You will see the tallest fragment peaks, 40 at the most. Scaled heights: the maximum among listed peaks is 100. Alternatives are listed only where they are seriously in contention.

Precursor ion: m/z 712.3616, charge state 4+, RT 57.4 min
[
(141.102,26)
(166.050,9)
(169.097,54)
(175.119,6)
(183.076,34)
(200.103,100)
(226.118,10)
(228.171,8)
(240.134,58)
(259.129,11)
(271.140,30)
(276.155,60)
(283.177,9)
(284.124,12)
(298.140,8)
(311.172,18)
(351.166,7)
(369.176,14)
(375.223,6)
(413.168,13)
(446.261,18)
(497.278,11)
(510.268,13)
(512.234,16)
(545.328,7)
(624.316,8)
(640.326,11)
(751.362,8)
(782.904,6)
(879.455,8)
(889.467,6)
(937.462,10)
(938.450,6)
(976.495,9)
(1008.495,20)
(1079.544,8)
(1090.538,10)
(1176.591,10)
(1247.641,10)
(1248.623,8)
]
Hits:
#1 AQAPAAPADEVKPAEAPAANSDQTVAVKE 0.90
Modifications: none
Share of listed intensity explained: 79%
Backbone bonds with an ion: 10 of 28
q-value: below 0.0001
Source protein: Brain abundant membrane attached signal protein 1 (BASP1, A0A5F5PF14)
Position in protein: 205-233
Precursor neutral mass: 2845.417 Da
Residues the ladder does not order: A1-Q2, P4-A6, P7-A19, D22-T24, K28-E29
Identified fragments: 276.16: y2; 375.22: y3; 446.26: y4; 545.33: y5; 889.47: y8; 976.50: y9; 1090.54: y10; 200.10: b2; 271.14: b3; 510.27: b6; 259.13: y2-NH3; 183.08: b2-NH3; 351.17: b4-NH3; 141.10: internal AP-CO; 169.10: internal AP; 228.17: internal VK; 240.13: internal APA; 284.12: internal PAD; 298.14: internal PAE; 311.17: internal APAA; 369.18: internal PAEA; 413.17: internal PADE; 512.23: internal PADEV; 640.33: internal PADEVK

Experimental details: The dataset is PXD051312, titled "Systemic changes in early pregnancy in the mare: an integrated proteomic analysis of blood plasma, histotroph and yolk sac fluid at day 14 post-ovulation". The sample under study is from Equus caballus. Protein cleavage by trypsin. Fragmentation | HCD.